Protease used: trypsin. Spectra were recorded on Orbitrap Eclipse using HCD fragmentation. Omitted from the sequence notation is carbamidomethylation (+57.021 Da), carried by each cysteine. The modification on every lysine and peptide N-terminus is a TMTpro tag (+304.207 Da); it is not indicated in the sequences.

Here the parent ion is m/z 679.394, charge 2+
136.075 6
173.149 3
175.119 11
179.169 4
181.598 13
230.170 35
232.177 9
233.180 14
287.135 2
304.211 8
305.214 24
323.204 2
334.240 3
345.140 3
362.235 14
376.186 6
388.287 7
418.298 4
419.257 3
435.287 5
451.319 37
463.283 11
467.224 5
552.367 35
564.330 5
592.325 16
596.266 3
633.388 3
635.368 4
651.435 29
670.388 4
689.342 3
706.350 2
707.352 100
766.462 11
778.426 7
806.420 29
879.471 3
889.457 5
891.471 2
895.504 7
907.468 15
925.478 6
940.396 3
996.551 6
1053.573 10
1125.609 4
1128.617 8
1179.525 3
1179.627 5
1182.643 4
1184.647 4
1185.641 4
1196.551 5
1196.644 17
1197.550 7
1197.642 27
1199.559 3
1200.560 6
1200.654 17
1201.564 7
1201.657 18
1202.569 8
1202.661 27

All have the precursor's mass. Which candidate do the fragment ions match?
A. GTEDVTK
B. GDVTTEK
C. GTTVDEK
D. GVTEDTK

A, that is, GTEDVTK. Matched b and y fragment ions: 12 for A, 5 for B, 8 for C and 6 for D.

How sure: 0.99
Matched peaks: 305.214 [whole tag]; 334.240 [a1]; 362.235 [b1]; 435.287 [a2]; 451.319 [y1]; 463.283 [b2]; 552.367 [y2]; 564.330 [a3]; 592.325 [b3]; 651.435 [y3]; 670.388 [prec-H2O^2+]; 689.342 [b4-H2O]; 707.352 [b4]; 766.462 [y4]; 778.426 [a5]; 806.420 [b5]; 879.471 [a6]; 889.457 [b6-H2O]; 895.504 [y5]; 907.468 [b6]; 996.551 [y6]